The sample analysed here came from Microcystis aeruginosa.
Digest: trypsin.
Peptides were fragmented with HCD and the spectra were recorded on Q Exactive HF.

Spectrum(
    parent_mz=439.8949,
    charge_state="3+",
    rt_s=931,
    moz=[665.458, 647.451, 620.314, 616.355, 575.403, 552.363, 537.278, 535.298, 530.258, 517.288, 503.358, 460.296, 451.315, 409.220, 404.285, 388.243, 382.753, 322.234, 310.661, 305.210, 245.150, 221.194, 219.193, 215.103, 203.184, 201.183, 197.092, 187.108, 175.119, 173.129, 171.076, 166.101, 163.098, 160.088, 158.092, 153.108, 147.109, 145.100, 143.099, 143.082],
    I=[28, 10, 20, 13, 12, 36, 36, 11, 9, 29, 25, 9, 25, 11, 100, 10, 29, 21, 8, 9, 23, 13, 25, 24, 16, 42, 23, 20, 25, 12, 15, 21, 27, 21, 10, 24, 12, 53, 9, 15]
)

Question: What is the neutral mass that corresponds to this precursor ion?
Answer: Computed: 1316.663 Da. Method: (m/z − 1.00728) × 3.

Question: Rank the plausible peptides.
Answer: [iTRAQ8plex]-TEVM[Oxidation]GASFR - 99%

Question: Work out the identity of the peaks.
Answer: {"y1": 175.119, "y3": 409.220, "y5": 537.278, "b2": 535.298, "y1-17": 158.092, "y6-64": 620.314, "b2-18": 517.288, "b3-18": 616.355, "whole tag": 305.210}

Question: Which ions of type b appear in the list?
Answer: b2.